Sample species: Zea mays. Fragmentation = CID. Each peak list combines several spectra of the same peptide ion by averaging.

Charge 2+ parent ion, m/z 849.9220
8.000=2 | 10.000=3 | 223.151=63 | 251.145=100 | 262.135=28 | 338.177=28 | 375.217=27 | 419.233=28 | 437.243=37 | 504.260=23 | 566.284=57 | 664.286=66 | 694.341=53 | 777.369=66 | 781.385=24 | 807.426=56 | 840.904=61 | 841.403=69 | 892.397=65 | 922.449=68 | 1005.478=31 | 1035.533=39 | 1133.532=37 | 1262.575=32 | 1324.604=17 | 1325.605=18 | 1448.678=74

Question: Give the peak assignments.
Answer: 262.14 y2 | 375.22 y3 | 504.26 y4 | 664.29 y5 | 777.37 y6 | 892.40 y7 | 1005.48 y8 | 1133.53 y9 | 1262.58 y10 | 1448.68 y12 | 781.39 y13^2 | 251.15 b2 | 338.18 b3 | 437.24 b4 | 566.28 b5 | 694.34 b6 | 807.43 b7 | 922.45 b8 | 1035.53 b9 | 1324.60 b11 | 419.23 b4-H2O | 223.15 a2 | 840.90 precursor-H2O^2 | 841.40 precursor-NH3^2 | 1325.61 b11 13C

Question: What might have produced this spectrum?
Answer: HISVEQIDIC[+57.0215]EIDK, probability 0.99

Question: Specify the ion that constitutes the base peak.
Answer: m/z: 251.145 | Ion: b2 | Description: the first 2 residues (HI), charge 1+

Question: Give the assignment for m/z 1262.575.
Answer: The annotation at m/z 1262.575 is y10, which stands for the last 10 residues (EQIDICEIDK), charge 1+.

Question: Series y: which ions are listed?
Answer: y2, y3, y4, y5, y6, y7, y8, y9, y10, y12 and y13.

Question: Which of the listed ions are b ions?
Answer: b2, b3, b4, b5, b6, b7, b8, b9 and b11.